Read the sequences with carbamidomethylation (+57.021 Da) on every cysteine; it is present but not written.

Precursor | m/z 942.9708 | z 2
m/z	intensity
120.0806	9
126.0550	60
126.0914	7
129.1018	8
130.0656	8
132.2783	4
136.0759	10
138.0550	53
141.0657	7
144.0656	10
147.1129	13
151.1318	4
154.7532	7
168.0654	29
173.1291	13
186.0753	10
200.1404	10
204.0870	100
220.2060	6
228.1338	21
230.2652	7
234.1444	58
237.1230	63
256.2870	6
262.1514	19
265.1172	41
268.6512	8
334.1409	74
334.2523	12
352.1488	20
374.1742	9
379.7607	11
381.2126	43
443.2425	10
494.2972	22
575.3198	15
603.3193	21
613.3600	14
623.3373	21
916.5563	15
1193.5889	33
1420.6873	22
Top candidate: TYSINLNNENVELFSK
Confidence in the match: almost certain
Close rivals: none in contention
Formula: C83H129N21O29
Precursor error: +0.3 ppm
Bond coverage: 9 of 15
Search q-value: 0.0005
Protein match: ER membrane protein complex subunit 1 (PF3D7_0811200, Q8IAU7)
Species: Plasmodium falciparum
Neutral mass: 1883.927 Da
Order taken from the database: T1-Y2, N5-L6, N7-V11
Assigned peaks:
y1 147.1129
y2 234.1444
y3 381.2126
y4 494.2972
y5 623.3373
y10 1193.5889
y12 1420.6873
b2 265.1172
b3 352.1488
y1-H2O 129.1018
b3-H2O 334.1409
a2 237.1230
int(IN-CO) 200.1404
int(IN) 228.1338
immonium F 120.0806
immonium Y 136.0759

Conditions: Origin (species): Plasmodium falciparum 3D7. Experimental condition: strain: 3D7; material: schizont-stage parasites (saponin-lysed infected erythrocytes); treatment: vehicle (DMSO); time: 11 hours labelling, 34 to 45 hours post-invasion; medium: RPMI 1640 with Albumax II; extract: YnMyr-labelled proteins, neutravidin enriched. Digestion was done with trypsin. Instrument of acquisition: Q Exactive.